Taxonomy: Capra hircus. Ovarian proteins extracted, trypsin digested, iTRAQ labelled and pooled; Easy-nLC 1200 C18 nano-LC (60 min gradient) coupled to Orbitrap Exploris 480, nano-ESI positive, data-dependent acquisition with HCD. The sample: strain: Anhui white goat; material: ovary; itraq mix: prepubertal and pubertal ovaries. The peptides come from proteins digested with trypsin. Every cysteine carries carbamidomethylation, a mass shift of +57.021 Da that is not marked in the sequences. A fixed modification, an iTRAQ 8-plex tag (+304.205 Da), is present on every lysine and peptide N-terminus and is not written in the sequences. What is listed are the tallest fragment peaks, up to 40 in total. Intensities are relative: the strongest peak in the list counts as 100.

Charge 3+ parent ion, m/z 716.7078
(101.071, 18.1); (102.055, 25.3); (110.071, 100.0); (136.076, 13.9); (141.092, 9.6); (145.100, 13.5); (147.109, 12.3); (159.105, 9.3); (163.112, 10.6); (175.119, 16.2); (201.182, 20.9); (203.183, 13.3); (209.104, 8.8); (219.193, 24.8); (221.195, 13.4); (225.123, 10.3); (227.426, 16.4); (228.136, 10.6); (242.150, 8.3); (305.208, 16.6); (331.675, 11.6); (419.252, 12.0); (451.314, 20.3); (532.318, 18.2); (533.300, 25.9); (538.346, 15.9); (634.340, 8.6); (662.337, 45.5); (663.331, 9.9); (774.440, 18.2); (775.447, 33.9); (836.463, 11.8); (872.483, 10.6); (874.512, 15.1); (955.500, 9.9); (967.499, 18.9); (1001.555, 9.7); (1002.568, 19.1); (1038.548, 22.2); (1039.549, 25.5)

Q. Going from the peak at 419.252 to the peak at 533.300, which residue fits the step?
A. With a residue mass of 114.043, asparagine (N) matches the gap of 114.048.

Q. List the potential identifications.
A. NNEPLTHAMYNLASLR [confident]

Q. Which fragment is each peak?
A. 175.119 = y1, 836.463 = y7, 967.499 = y8, 1038.548 = y9, 419.252 = b1, 533.300 = b2, 662.337 = b3, 872.483 = b5, 955.500 = b6-H2O, 634.340 = a3, 209.104 = HA internal, 228.136 = NL internal, 102.055 = immonium E, 110.071 = immonium H, 136.076 = immonium Y, 1039.549 = y9 13C